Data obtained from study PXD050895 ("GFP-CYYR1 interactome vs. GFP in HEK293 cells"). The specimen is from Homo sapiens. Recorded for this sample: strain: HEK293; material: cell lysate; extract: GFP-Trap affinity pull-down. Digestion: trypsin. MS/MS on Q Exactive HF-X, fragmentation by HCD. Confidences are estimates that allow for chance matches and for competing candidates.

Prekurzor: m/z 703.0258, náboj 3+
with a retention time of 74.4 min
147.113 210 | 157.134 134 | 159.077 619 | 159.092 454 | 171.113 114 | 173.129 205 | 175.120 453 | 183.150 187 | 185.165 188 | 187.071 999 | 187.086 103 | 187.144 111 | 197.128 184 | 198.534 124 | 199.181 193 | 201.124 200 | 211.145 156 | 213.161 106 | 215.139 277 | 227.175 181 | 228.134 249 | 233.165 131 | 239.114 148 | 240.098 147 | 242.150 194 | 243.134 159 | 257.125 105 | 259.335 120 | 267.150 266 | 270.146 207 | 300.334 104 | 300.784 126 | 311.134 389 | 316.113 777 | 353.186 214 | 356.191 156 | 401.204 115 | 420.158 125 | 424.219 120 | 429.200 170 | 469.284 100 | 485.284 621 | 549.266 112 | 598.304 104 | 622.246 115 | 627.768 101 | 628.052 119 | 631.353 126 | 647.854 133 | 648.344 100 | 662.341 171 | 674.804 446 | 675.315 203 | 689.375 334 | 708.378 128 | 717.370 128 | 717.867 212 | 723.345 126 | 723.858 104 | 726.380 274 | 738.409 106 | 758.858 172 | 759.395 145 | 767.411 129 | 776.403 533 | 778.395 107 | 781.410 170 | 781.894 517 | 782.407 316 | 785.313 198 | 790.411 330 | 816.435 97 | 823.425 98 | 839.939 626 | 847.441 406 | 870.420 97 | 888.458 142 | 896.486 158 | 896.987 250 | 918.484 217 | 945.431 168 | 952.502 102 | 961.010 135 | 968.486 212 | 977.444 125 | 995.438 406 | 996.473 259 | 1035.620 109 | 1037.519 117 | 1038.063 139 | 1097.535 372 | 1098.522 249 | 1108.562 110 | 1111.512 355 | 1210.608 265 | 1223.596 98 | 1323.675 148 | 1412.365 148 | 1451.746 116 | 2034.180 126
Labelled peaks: 147.113 y1+ +K; 767.411 y6+; 968.486 y8+ +NS; 1097.535 y9+ +E; 549.266 y9++; 1210.608 y10+ +I; 1323.675 y11+ +L; 662.341 y11++; 1451.746 y12+ +Q; 726.380 y12++; 790.411 y13++ +Q; 839.939 y14++ +V; 896.486 y15++ +I; 961.010 y16++ +E; 187.071 b2+ +GE; 316.113 b3+ +E; 429.200 b4+ +I; 648.344 y5-H2O+; 717.370 y12-H2O++; 717.867 y12-NH3++; 781.410 y13-H2O++; 781.894 y13-NH3++; 952.502 y16-NH3++; 159.077 a2+; 401.204 a4+; 356.191 int VQQ; 896.987 y15++ iso1
Assignment: GEEIVQQLIENSTTFRDK
Confidence: very strong
Molecular formula: C90H147N25O33
Bond coverage: 11 of 17
Species: Homo sapiens